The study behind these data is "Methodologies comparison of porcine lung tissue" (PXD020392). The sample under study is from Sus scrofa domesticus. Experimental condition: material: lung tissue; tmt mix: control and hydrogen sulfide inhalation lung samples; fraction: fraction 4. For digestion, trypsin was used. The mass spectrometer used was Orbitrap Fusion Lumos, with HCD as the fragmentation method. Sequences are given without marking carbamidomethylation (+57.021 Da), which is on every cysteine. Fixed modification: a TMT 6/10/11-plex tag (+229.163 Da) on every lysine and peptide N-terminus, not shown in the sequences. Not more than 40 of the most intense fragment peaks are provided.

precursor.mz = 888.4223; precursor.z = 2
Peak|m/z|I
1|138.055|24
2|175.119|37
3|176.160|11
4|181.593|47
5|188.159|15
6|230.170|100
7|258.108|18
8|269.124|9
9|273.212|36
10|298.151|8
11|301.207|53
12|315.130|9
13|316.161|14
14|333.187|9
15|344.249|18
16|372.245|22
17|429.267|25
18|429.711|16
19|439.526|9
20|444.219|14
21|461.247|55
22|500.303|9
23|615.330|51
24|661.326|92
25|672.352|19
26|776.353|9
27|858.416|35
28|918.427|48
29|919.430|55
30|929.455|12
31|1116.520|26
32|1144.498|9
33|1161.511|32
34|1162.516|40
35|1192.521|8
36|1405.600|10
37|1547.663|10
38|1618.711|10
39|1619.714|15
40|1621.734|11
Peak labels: 175.119 (y(1)) | 230.170 (cleaved tag) | 258.108 (int ADA) | 273.212 (a(1)) | 301.207 (b(1)) | 315.130 (int AGAD) | 316.161 (y(3)-NH3) | 333.187 (y(3)) | 344.249 (a(2)) | 372.245 (b(2)) | 429.267 (b(3)) | 444.219 (y(5)-NH3) | 461.247 (y(5)) | 500.303 (b(4)) | 615.330 (b(5)) | 661.326 (y(7)) | 672.352 (b(6)) | 776.353 (y(8)) | 858.416 (b(8)) | 918.427 (y(10)) | 919.430 (y(10) 13C) | 929.455 (b(9)) | 1161.511 (y(13)) | 1162.516 (y(13) 13C)
Suggested sequence: AAGADGADAADAEGAGTR (prob. 99%)
Chemical formula: C67[13C]4H115N22[15N]O30; Theoretical neutral mass: 1774.8285 Da; Cleavages seen: 13 of 17; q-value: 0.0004; Measured neutral mass: 1774.830 Da; Order taken from the database: A7-D8, A12-E13, G14-A15, G16-T17